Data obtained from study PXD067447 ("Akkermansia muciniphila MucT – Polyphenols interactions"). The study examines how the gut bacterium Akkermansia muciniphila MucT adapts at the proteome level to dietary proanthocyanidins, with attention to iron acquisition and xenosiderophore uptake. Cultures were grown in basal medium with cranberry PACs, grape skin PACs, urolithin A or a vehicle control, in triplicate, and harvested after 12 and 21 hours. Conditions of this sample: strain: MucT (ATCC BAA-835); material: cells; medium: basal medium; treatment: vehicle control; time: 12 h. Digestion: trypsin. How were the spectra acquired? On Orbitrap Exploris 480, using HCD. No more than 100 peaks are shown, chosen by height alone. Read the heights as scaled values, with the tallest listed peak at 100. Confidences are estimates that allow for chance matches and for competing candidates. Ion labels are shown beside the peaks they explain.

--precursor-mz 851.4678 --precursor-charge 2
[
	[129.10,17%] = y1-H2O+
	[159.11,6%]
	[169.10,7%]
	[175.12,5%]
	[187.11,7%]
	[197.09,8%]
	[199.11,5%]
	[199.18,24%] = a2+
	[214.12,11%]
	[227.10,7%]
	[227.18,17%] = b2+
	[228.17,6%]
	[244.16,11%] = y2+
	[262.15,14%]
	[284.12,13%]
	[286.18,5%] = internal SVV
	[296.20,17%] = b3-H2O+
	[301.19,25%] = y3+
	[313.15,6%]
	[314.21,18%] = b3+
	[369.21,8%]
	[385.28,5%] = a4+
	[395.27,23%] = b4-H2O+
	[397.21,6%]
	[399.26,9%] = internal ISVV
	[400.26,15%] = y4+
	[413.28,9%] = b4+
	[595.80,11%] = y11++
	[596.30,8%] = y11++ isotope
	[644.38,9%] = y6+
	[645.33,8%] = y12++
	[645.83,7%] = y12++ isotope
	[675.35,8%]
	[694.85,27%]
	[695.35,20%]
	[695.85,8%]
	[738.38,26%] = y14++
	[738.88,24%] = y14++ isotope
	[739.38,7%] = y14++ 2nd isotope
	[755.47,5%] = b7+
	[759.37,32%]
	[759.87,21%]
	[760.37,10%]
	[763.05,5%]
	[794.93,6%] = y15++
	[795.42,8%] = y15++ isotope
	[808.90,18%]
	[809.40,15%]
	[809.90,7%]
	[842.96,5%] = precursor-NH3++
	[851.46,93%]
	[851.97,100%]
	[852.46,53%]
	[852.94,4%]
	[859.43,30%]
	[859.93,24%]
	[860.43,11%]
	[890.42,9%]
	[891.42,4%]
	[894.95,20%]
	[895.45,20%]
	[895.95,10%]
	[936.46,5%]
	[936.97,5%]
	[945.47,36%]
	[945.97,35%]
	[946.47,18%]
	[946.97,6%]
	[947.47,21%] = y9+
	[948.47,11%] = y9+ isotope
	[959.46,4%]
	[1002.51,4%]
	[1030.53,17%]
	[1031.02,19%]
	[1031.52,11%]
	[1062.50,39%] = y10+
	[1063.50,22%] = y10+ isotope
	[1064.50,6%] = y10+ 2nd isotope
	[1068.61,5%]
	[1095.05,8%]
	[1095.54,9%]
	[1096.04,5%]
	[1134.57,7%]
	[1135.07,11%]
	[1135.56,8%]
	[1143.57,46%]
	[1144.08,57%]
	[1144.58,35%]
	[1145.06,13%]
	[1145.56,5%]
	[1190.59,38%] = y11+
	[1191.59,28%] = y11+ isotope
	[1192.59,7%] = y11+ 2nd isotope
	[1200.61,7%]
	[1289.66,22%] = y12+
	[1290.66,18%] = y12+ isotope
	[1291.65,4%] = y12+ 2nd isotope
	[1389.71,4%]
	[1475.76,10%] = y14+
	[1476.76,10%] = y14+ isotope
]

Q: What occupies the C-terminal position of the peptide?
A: It is lysine (K).

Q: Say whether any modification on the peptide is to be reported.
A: No, none to report.

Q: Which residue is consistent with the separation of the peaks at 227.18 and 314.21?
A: Observed difference: 87.03. Matching residue: serine (S). Residue mass: 87.03.

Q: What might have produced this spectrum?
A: IISVVKDGMDMIVGPK
Posterior probability: 0.99

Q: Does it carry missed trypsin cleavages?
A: 1 in total, after K6.

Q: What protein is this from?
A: Aldose 1-epimerase (Amuc_1309, B2URP8), residues 33 to 48.

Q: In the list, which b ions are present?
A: b2, b3, b4 and b7.